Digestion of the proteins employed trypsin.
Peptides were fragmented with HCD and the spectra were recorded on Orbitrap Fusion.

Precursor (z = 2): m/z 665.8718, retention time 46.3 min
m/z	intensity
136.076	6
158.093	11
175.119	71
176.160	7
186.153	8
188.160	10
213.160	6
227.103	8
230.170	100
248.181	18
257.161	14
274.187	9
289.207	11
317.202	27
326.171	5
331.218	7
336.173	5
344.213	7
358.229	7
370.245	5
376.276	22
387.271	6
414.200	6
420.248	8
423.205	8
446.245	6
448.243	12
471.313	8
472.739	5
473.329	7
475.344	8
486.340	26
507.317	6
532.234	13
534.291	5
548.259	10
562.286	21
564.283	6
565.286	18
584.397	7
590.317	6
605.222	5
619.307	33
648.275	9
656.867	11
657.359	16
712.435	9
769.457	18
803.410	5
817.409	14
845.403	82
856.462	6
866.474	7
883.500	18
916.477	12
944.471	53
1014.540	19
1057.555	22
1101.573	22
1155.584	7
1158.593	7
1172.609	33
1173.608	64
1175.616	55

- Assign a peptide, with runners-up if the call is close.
  (tmt)-SMNGPEVIVR, probability 99%

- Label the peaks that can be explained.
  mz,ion
230.17,whole tag
845.40,b6
175.12,y1
944.47,b7
619.31,b4
317.20,b1
486.34,y4
1057.56,b8
562.29,b3
1014.54,y9
769.46,y7
883.50,y8
657.36,prec-NH3++
817.41,a6
257.16,y2-NH3
916.48,a7
448.24,b2
158.09,y1-NH3
656.87,prec-H2O++
289.21,a1
274.19,y2
712.44,y6
420.25,a2
227.10,internal-PE
866.47,y8-NH3
213.16,internal-VI
387.27,y3
326.17,internal-PEV
370.25,y3-NH3
534.29,a3

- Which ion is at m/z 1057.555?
  Peak m/z 1057.555 -> b8: the first 8 residues (SMNGPEVI), charge 1+.

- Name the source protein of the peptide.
  Plexin A, isoform A (PlexA, Q9V491), residues 1244 to 1253; number of other genes with the same peptide: 1.

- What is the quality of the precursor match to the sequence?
  We calculate m/z 665.8712, so the error is +1.0 ppm.